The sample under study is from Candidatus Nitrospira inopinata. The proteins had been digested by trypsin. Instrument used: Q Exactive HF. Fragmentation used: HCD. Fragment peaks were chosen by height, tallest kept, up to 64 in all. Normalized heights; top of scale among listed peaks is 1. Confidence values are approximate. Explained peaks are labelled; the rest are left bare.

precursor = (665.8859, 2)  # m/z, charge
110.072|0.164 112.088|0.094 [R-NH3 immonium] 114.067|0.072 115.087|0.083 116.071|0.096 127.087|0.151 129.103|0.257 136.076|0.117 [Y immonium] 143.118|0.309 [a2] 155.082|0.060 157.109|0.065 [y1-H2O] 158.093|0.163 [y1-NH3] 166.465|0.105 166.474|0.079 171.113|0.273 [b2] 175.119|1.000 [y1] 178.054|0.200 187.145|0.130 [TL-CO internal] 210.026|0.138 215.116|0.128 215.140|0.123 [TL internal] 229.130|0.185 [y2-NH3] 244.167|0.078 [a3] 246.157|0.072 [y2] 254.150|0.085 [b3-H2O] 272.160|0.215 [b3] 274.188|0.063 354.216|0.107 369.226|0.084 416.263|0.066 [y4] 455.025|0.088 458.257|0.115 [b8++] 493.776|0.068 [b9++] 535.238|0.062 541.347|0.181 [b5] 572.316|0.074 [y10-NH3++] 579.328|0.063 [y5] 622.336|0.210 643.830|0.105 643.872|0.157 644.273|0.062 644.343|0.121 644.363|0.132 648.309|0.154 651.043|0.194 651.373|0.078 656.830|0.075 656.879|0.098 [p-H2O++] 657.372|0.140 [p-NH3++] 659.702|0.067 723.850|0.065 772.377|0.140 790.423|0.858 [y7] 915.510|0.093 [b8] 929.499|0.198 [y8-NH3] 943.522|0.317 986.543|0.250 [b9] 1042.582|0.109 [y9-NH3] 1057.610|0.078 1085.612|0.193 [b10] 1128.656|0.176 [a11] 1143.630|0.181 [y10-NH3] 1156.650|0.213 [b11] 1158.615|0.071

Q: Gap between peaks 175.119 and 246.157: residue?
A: The interval measures 71.038 and matches alanine (A), residue mass 71.037.

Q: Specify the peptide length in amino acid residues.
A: 12 residues long.

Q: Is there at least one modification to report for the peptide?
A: None.

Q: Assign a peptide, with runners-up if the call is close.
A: {"AVTLRPNYAVAR": 0.99}

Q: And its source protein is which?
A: Uncharacterized protein (NITINOP_1075, A0A0S4KWQ4), residues 325 to 336.